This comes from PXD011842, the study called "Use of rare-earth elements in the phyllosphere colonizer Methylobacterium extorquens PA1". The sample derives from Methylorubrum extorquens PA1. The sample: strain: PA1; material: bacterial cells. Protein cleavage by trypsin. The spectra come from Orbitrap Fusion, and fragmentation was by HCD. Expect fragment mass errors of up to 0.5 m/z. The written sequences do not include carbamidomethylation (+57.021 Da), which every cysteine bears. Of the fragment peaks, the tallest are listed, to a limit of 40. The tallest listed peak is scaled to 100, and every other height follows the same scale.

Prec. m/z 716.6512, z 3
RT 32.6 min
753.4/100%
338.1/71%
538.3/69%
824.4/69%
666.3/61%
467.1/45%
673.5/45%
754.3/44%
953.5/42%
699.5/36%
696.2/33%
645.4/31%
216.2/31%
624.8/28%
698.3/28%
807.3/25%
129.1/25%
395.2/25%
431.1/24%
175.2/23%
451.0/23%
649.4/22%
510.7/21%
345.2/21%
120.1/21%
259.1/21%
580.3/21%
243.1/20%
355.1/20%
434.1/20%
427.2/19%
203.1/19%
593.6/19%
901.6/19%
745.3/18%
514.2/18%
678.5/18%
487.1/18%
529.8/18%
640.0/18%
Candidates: {"GKTFEDEGTTEEASQAEYR": "99%"}
Mods: none
Theoretical neutral mass: 2146.9291 Da
Error: +1.2 ppm
Share of listed intensity explained: 53%
Backbone bonds with an ion: 10 of 18
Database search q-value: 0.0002
Measured neutral mass: 2146.932 Da
Order taken from the database: G1-D6, G8-E11
Peak annotations: 753.4 [y6], 338.1 [y2], 538.3 [y4], 824.4 [y7], 666.3 [y5], 467.1 [y3], 754.3 [y6 iso1], 953.5 [y8], 698.3 [b13^2], 807.3 [b7], 175.2 [y1], 649.4 [y5-NH3], 120.1 [imm(F)], 259.1 [a3], 678.5 [b6]